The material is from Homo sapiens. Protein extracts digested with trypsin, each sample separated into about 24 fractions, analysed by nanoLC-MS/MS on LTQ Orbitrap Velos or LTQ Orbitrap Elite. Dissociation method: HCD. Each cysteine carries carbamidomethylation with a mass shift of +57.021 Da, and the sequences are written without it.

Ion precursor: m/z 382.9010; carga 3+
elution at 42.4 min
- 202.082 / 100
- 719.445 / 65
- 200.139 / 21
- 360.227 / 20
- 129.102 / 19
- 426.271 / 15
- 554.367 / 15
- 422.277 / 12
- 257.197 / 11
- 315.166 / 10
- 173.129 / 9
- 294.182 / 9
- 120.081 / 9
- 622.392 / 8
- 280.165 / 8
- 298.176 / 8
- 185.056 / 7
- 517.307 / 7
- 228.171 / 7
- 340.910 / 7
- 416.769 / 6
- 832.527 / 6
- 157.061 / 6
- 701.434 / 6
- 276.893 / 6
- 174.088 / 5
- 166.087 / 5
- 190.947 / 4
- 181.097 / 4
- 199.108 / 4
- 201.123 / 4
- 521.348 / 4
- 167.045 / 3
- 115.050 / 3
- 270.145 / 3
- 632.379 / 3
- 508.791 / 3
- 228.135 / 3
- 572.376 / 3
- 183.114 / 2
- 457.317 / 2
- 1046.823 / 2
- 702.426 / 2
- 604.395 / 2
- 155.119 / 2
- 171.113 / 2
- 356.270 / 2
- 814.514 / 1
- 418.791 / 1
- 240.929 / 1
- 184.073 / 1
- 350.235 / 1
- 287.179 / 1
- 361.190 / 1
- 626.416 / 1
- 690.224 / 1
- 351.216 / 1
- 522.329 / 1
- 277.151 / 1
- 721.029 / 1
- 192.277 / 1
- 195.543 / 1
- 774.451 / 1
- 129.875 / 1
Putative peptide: ISNLPTVKKF
Confidence: 99%
Mods: none
Chemical formula: C54H91N13O14
Monoisotopic mass: 1145.6808 Da
Mass error: +0.3 ppm
Share of listed intensity explained: 49%
Precursor neutral mass: 1145.681 Da
Order taken from the database: none
Annotated peaks: 166.09 y1, 294.18 y2, 422.28 y3, 521.35 y4, 622.39 y5, 719.45 y6, 360.23 y6++, 832.53 y7, 416.77 y7++, 517.31 y9++, 201.12 b2, 315.17 b3, 701.43 y6-H2O, 702.43 y6-NH3, 814.51 y7-H2O, 508.79 y9-NH3++, 183.11 b2-H2O, 173.13 a2, 280.17 PTV-H2O internal, 298.18 PTV internal, 426.27 PTVK internal, 457.32 TVKK internal, 554.37 PTVKK internal, 120.08 immonium F